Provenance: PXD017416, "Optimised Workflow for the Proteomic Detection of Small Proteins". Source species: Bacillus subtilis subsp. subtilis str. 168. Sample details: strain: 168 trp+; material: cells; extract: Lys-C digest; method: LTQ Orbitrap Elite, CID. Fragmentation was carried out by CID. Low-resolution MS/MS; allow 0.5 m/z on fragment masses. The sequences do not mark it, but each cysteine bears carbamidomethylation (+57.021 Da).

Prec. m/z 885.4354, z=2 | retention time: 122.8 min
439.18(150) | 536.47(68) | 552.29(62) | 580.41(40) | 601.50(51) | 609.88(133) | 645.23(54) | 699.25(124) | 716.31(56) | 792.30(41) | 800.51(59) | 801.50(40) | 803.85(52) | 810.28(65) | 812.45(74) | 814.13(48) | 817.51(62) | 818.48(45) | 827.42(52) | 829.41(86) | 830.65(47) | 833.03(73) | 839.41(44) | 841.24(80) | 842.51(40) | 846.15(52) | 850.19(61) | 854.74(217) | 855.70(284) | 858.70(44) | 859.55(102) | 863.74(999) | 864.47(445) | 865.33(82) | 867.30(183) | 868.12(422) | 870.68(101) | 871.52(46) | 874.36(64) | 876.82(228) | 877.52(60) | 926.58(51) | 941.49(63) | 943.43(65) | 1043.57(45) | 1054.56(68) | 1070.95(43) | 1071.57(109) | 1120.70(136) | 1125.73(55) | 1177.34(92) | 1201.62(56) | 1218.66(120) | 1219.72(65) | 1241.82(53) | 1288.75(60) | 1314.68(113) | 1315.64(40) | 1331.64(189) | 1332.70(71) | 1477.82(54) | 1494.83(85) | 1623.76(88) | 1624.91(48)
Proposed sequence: (+43.01)-QAMRDALNQFLYEK
Confidence: tentative
Matched peaks:
439.18 y3 +YEK
552.29 y4 +L
827.42 y6 +QF
941.49 y7 +N
1125.73 y9 +AL
645.23 b5
716.31 b6 +A
829.41 b7 +L
943.43 b8 +N
1071.57 b9 +Q
1218.66 b10 +F
609.88 b10^2
1331.64 b11 +L
1494.83 b12 +Y
1623.76 b13 +E
1201.62 b10-NH3
1314.68 b11-NH3
1477.82 b12-NH3
1043.57 a9
699.25 b6-NH3 or y5
1219.72 b10 iso1
1315.64 b11-NH3 iso1
1332.70 b11 iso1
1624.91 b13 iso1